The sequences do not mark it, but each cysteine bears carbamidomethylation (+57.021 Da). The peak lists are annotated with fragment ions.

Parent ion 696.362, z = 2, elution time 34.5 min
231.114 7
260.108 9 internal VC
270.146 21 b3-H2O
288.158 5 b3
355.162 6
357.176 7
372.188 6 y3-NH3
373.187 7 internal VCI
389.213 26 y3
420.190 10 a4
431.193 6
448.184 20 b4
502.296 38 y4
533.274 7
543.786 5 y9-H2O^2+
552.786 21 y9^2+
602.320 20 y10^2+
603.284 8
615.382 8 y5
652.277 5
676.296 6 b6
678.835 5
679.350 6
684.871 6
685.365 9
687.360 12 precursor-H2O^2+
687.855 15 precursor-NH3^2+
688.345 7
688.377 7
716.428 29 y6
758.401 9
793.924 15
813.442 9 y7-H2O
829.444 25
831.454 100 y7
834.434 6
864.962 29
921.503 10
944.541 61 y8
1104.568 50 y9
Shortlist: {"STVCIDTIINQK": "low", "STVCIDTILNQK": "low", "STVCLDTIINQK": "very low"}
The I/L forms fit the peaks equally well.
Precursor neutral mass: 1390.709 Da

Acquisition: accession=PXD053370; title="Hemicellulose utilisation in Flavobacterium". Sample from Flavobacterium sp. F52. Sample details: material: whole cells; medium: minimal A medium with glucose. enzyme=trypsin. The data come from Orbitrap Fusion.